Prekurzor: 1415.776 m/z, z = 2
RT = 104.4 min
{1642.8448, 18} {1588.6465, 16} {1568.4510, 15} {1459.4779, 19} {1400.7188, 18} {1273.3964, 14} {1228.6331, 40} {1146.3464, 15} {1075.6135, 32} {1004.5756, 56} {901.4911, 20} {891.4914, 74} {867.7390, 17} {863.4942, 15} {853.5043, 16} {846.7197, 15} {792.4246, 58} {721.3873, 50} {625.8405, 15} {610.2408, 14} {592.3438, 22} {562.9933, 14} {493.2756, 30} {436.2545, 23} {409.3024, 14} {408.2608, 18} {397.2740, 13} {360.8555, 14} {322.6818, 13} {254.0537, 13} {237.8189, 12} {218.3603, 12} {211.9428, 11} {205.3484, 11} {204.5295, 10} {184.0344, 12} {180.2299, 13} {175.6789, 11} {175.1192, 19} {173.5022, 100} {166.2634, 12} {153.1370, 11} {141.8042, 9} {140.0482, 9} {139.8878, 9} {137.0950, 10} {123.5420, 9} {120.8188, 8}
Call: [TMTpro]-MGVEAVLALLEATPETPAC[Carbamidomethyl]VVSLR
Chance of being right: 0.99
Alternative assignments: none
Modified residues: a TMTpro tag on the N-terminus and carbamidomethylation on C19
Explained intensity: 49%
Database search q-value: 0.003
Species: Rattus norvegicus
Neutral mass: 2829.537 Da
Fragment annotation:
m/z 891.4914: b6
m/z 792.4246: b5
m/z 1004.5756: b7
m/z 721.3873: b4
m/z 1228.6331: y11
m/z 1075.6135: b8
m/z 493.2756: b2
m/z 436.2545: b1
m/z 592.3438: b3
m/z 901.4911: y8
m/z 175.1192: y1
m/z 1400.7188: y13
m/z 408.2608: a1
m/z 1642.8448: y15
m/z 863.4942: a6

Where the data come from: The sample under study is from Rattus norvegicus. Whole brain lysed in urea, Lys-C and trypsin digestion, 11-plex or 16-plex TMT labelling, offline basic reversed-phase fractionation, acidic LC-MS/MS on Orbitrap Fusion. Conditions of this sample: material: whole brain. enzyme=trypsin. Which instrument and fragmentation? Orbitrap Fusion and HCD.